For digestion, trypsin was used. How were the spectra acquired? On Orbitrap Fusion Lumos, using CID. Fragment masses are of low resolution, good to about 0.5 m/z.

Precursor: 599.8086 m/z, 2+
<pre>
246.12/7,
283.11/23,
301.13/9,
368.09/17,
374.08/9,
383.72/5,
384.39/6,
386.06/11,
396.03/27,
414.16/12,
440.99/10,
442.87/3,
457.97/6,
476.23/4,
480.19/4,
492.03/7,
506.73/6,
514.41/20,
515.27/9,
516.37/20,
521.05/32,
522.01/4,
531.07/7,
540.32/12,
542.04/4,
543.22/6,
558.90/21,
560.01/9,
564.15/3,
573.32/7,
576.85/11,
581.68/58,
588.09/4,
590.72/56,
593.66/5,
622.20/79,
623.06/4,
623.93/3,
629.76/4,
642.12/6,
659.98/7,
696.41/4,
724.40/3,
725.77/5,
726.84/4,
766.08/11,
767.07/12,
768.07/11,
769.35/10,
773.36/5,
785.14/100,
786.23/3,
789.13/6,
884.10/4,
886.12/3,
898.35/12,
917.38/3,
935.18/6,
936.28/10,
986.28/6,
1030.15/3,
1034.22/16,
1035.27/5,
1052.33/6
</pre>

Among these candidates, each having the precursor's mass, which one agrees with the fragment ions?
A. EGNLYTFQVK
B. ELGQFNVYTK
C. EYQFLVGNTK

A: EGNLYTFQVK.

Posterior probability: 99%
Identified fragments: 246.12 [y(2)]; 283.11 [b(3)-H2O]; 301.13 [b(3)]; 374.08 [y(3)]; 386.06 [a(4)]; 396.03 [b(4)-H2O]; 414.16 [b(4)]; 506.73 [y(8)^2]; 521.05 [y(4)]; 522.01 [y(4) isotope]; 576.85 [b(5)]; 590.72 [parent-H2O^2]; 622.20 [y(5)]; 623.06 [y(5) isotope]; 659.98 [b(6)-H2O]; 785.14 [y(6)]; 786.23 [y(6) isotope]; 898.35 [y(7)]; 935.18 [b(8)-H2O]; 936.28 [b(8)-NH3]; 1034.22 [b(9)-H2O]